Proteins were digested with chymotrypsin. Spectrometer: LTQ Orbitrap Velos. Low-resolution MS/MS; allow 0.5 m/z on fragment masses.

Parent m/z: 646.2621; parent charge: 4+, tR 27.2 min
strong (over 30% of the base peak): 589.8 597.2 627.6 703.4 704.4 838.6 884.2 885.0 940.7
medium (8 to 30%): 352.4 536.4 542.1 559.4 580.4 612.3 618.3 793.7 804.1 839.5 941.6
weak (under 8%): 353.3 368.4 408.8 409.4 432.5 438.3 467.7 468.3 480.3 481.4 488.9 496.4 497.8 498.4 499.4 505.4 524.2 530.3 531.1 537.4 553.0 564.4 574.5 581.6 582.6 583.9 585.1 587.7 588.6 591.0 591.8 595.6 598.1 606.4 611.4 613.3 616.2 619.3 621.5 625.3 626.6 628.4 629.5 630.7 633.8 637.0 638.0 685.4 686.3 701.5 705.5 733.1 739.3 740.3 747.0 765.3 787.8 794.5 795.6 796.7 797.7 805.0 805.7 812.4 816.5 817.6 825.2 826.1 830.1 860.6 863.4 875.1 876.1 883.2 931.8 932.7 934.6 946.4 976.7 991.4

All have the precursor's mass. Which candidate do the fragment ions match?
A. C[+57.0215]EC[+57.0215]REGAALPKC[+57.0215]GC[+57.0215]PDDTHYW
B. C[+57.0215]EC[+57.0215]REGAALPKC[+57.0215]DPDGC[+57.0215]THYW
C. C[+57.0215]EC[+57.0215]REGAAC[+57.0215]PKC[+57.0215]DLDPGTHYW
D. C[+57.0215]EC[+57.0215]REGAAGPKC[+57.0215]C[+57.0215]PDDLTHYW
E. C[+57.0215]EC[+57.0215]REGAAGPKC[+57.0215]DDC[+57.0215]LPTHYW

The peptide is C[+57.0215]EC[+57.0215]REGAAGPKC[+57.0215]DDC[+57.0215]LPTHYW (E). Matching the b and y ions to the spectrum gives 20 for A, 18 for B, 19 for C, 25 for D and 32 for E.

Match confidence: firm
Assigned peaks: 884.2 b15++, 703.4 y5, 589.8 b15+++, 704.4 y5 isotope, 627.6 b16+++, 940.7 b16++, 352.4 y5++, 793.7 b20+++, 804.1 b14++, 536.4 b14+++ or b10-NH3++, 860.6 y14++